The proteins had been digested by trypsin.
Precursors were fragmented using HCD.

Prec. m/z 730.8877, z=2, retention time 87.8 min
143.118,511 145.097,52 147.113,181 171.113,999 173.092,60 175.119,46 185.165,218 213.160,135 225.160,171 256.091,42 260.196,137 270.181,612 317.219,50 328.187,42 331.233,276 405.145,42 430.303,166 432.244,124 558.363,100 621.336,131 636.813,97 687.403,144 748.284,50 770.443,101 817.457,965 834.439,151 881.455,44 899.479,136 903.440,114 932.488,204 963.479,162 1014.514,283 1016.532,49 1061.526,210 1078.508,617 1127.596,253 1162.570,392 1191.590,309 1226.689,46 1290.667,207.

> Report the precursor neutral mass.
With 1.00728 as the proton mass, (m/z − 1.00728) × 2 = 1459.761 Da.

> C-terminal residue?
Lysine, i.e. K.

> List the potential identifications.
AVVLDEM(+15.99)EQVALK (prob. 0.99)

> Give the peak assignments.
143.118 -> a2+, 147.113 -> y1+, 171.113 -> b2+, 185.165 -> int VL-CO, 213.160 -> int VL, 260.196 -> y2+, 270.181 -> b3+, 328.187 -> int VLD, 331.233 -> y3+, 405.145 -> int M(+15.99)EQ, 430.303 -> y4+, 558.363 -> y5+, 687.403 -> y6+, 770.443 -> y7-CH4SO+, 834.439 -> y7+, 899.479 -> y8-CH4SO+, 963.479 -> y8+, 1014.514 -> y9-CH4SO+, 1078.508 -> y9+, 1127.596 -> y10-CH4SO+, 1191.590 -> y10+, 1290.667 -> y11+
Apparently also in the isolation window: TAQTEDPVFEAVR, charge 2, m/z 731.86; its peaks: 173.092 -> b2+, 175.119 -> y1+, 621.336 -> y5+, 817.457 -> y7+, 932.488 -> y8+, 1061.526 -> y9+, 1162.570 -> y10+